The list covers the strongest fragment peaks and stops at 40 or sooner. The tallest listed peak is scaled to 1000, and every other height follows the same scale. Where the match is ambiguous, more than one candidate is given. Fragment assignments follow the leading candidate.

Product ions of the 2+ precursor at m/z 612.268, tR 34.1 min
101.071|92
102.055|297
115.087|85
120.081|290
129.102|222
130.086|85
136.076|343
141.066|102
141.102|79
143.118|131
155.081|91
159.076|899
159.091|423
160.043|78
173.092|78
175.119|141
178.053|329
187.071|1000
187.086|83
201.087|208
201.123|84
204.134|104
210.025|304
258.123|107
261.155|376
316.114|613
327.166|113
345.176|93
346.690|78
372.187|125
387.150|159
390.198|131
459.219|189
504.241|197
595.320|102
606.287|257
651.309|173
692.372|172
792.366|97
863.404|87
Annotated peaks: y1 +R (175.12) | y5 (606.29) | y7 +WA (863.40) | b2 +GT (159.08) | b2-H2O (141.07) | imm. Q (101.07) | imm. E (102.06) | imm. W (159.09)
Sequences that fit:
* GTSDWAESSQR	0.35
* EGEAAGGD(cam)ASFR	0.10
Precursor neutral mass: 1222.521 Da

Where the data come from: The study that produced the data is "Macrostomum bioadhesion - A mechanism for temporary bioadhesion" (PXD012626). Species sampled: Macrostomum lignano. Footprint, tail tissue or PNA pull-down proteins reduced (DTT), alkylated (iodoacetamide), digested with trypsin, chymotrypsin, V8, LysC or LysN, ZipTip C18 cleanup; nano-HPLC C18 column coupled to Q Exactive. The sample: strain: DV1; material: adhesive footprints. The peptides result from digestion with trypsin. Data were collected with HCD fragmentation on Q Exactive.